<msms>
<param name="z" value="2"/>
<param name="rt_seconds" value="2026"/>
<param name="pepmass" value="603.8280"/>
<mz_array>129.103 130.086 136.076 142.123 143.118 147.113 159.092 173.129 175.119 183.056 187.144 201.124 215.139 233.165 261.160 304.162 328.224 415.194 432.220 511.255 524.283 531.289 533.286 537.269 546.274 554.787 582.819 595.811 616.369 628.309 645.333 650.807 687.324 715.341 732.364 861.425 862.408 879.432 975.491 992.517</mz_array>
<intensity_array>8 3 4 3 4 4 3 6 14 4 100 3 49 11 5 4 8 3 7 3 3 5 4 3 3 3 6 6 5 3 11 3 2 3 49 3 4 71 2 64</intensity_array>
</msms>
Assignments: 175.119 (y1 +R), 304.162 (y2 +E), 432.220 (y3 +Q), 531.289 (y4 +V), 645.333 (y5 +N), 732.364 (y6 +S), 879.432 (y7 +F), 992.517 (y8 +I), 215.139 (b2 +TI), 328.224 (b3 +I), 415.194 (y3-NH3), 628.309 (y5-NH3), 715.341 (y6-NH3), 861.425 (y7-H2O), 862.408 (y7-NH3), 975.491 (y8-NH3), 187.144 (a2), 233.165 (IF-CO internal), 261.160 (IF internal)
Plausible peptides:
  TIIFSNVQER - firm, 99%
Elemental formula: C53H87N15O17; Precursor mass error: +0.8 ppm; Share of listed intensity explained: 83%; Bonds covered: 8 of 9; From protein: Neuronal cell adhesion molecule (NRCAM, Q92823); Precursor neutral mass: 1205.641 Da; Peptide ends: one end was not made by the enzyme; Stretches of unproven order: T1-I2

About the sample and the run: Sample: Homo sapiens. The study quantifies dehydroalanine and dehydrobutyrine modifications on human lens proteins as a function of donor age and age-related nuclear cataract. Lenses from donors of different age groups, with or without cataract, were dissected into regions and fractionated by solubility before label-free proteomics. Conditions of this sample: material: lens fiber cells; extract: urea-insoluble fraction. The enzyme used for digestion was trypsin. Acquisition: HCD on Q Exactive.